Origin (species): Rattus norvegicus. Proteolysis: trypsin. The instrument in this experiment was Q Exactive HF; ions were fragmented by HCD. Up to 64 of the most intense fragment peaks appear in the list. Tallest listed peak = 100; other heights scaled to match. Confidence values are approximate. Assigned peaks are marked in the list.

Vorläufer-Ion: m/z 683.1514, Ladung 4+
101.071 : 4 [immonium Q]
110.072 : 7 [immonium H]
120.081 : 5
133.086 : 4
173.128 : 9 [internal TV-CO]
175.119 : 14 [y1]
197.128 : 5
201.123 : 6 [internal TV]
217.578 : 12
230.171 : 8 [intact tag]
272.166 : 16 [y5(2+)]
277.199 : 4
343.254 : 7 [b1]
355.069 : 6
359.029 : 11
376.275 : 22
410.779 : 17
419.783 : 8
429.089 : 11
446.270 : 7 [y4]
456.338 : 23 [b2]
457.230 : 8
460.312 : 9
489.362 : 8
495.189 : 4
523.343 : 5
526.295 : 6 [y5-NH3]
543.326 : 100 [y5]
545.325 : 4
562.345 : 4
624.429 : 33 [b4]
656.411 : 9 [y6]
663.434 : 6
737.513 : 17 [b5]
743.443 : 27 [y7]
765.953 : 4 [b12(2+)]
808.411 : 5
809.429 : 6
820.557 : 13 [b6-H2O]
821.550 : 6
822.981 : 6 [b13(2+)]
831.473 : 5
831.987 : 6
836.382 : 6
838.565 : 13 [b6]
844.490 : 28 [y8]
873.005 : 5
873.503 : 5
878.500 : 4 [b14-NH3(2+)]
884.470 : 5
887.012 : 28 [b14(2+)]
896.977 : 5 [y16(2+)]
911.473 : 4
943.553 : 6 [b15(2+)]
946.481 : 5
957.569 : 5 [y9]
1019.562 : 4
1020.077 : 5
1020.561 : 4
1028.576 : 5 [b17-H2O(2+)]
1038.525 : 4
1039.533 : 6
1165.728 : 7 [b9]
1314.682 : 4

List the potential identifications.
[TMT6plex]-LLPALTVLDIHDNQLTSLPSAIR
How sure: very strong, 99%

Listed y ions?
y1, y4, y5, y6, y7, y8, y9 and y16.